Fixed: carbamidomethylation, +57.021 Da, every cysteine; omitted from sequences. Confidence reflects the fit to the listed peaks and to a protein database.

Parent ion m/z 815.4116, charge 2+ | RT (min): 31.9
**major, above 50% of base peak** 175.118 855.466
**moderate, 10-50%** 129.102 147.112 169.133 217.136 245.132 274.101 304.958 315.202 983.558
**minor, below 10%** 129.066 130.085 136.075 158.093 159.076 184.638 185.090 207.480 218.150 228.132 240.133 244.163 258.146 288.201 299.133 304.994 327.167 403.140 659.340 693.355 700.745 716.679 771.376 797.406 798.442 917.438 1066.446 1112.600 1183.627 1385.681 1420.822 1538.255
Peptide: LMSDAEKPVLNQER (0.99)
Mods: none
Elemental formula: C68H116N20O24S
Theoretical neutral mass: 1628.8192 Da
Cleavages seen: 7 of 13
Protein match: Nesprin-2 (Syne2, Q6ZWQ0)
Species: Mus musculus
Precursor neutral mass: 1628.809 Da
Stretches of unproven order: L1-M2, S3-D4, P8-V9, L10-E13
Interpreted peaks:
  158.093 y1-NH3
  175.118 y1
  217.136 a2
  228.132 internal LN
  240.133 internal EK-H2O
  245.132 b2
  258.146 internal EK
  274.101 internal SDA
  659.340 y5
  693.355 y12++
  855.466 y7
  983.558 y8
  1112.600 y9
  1183.627 y10
  1385.681 y12

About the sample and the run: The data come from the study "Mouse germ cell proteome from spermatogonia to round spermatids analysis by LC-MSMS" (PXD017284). The sample originates from Mus musculus. Sample details: material: male germ cells; fraction: fraction 1. Proteolysis was carried out with trypsin. Instrument: Q Exactive HF, HCD.